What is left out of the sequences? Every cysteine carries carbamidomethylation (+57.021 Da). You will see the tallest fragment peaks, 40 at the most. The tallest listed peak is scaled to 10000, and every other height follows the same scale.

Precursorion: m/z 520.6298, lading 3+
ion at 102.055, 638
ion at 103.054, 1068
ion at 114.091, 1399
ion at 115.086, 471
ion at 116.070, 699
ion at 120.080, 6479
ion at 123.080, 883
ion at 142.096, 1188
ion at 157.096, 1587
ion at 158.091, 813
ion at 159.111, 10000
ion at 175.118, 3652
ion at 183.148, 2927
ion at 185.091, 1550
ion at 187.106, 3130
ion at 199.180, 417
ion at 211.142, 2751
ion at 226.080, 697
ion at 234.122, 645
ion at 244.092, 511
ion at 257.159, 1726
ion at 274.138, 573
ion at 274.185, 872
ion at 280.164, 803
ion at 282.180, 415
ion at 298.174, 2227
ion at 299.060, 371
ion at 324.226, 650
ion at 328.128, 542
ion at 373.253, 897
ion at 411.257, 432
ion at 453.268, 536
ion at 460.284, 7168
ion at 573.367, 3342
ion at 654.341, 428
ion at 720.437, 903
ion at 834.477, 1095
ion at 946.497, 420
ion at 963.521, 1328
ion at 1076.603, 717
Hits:
  SVSPLIENFLSVVR - almost certain, 99%
Modified residues: none | Backbone bonds with an ion: 11 of 13 | Protein: Small ribosomal subunit protein bS6 (rpsF, Q9X8U2) | Location: 18-31 | Species: Streptomyces coelicolor
Fragment assignments: y1 (175.118), y2 (274.185), y3 (373.253), y4 (460.284), y5 (573.367), y6 (720.437), y7 (834.477), y8 (963.521), y9 (1076.603), b2 (187.106), b3 (274.138), y1-17 (158.091), y2-17 (257.159), y8-17 (946.497), a2 (159.111), int. SP-28 (157.096), int. PL-28 (183.148), int. SP (185.091), int. PL (211.142), int. EN-18 (226.080), int. EN (244.092), int. SPL-18 (280.164), int. SPL (298.174), int. PLI (324.226), int. SPLI (411.257), int. PLIE (453.268), imm E (102.055), imm F (120.080)

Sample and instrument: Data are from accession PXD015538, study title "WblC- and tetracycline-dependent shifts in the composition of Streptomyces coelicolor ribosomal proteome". Sampled organism(s): Streptomyces coelicolor A3(2). Experimental condition: strain: A3(2); material: 70S ribosome fraction; genotype: wblC deletion mutant; treatment: tetracycline; dose: 0.25 µg/ml; time: 2 h. The peptides come from proteins digested with trypsin. Fragmentation: HCD; instrument: Q Exactive.